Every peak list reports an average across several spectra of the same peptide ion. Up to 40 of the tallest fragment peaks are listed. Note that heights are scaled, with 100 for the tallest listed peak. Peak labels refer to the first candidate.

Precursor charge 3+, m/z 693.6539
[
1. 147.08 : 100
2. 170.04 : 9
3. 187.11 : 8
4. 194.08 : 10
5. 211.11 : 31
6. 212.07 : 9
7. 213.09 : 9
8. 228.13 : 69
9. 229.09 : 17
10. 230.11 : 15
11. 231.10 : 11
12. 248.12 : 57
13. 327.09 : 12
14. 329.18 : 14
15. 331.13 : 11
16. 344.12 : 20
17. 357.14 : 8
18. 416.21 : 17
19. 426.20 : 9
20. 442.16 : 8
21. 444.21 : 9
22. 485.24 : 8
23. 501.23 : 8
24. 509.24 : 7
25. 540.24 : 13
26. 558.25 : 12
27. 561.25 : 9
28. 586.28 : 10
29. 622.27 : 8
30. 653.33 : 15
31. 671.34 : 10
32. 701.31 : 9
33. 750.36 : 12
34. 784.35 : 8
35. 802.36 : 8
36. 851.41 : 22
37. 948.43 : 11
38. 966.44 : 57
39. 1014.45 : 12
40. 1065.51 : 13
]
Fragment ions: y1 +Q 147.08, y2 +T 248.12, y6 622.27, y7 +K 750.36, y8 +T 851.41, y9 +D 966.44, y10 +V 1065.51, b2 +VQ 228.13, b3 +T 329.18, b5 +GD 501.23, b6 +G 558.25, b7 +I 671.34, b10 +NND 1014.45, y2-H2O 230.11, y2-NH3 231.10, y9-H2O 948.43, b2-NH3 211.11, b6-H2O 540.24, b7-H2O 653.33, int. NN 229.09, int. TGDG 331.13, int. NND 344.12
Best match: VQTGDGINNDVDTKTDGTTQ
How sure: 99%
Formula: C82H135N25O38
Calculated monoisotopic mass: 2077.9400 Da
Explained intensity: 76%
Source protein: Uncharacterized protein YbgS (ybgS, P0AAV6)
Taxon: Escherichia coli
Order taken from the database: V1-Q2, G4-D5, N8-D10, T15-T18

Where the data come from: This sample is of Escherichia coli origin. Fragmentation technique: HCD.